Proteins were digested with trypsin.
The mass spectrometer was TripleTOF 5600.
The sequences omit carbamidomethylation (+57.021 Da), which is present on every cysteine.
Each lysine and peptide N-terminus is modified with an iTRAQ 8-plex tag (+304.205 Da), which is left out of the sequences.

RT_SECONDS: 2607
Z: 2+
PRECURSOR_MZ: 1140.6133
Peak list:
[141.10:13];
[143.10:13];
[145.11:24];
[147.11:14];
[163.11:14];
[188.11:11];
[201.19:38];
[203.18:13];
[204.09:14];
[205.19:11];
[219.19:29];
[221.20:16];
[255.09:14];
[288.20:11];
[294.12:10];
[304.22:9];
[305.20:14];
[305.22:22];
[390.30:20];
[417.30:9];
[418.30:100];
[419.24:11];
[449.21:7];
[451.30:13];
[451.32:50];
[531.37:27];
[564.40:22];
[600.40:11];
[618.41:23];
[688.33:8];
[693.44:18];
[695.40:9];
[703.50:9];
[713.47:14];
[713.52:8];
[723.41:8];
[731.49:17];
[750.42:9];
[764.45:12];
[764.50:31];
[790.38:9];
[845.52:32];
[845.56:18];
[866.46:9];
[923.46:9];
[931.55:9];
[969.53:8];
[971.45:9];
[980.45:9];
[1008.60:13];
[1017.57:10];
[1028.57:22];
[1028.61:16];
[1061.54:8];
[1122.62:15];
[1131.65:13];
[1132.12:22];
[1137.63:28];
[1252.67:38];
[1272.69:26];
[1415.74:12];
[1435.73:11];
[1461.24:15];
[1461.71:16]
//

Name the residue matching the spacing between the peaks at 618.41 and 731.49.
They sit 113.08 apart, and that matches leucine or isoleucine (L/I) (residue mass 113.08).

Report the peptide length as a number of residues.
Peptide length = 14 residues.

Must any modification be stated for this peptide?
The answer is no.

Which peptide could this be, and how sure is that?
ILSLNYEDYTAEIK - firm, 99%

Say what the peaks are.
| m/z | ion |
|---|---|
| 451.32 | y1 +K |
| 564.40 | y2 +I |
| 693.44 | y3 +E |
| 1272.69 | y8 |
| 1435.73 | y9 +Y |
| 418.30 | b1 +I |
| 618.41 | b3 +LS |
| 731.49 | b4 +L |
| 1008.60 | b6 +NY |
| 1137.63 | b7 +E |
| 1252.67 | b8 +D |
| 1415.74 | b9 +Y |
| 600.40 | b3-H2O |
| 390.30 | a1 |
| 703.50 | a4 |
| 1132.12 | precursor-NH3²⁺ |

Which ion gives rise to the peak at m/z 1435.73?
m/z 1435.73 is labelled y9, which refers to the last 9 residues (YEDYTAEIK), charge 1+.

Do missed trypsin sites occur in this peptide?
No, none.

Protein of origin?
Ras GTPase-activating protein-binding protein (Ahy_B01g056636, A0A445AZ83), residues 68 to 81.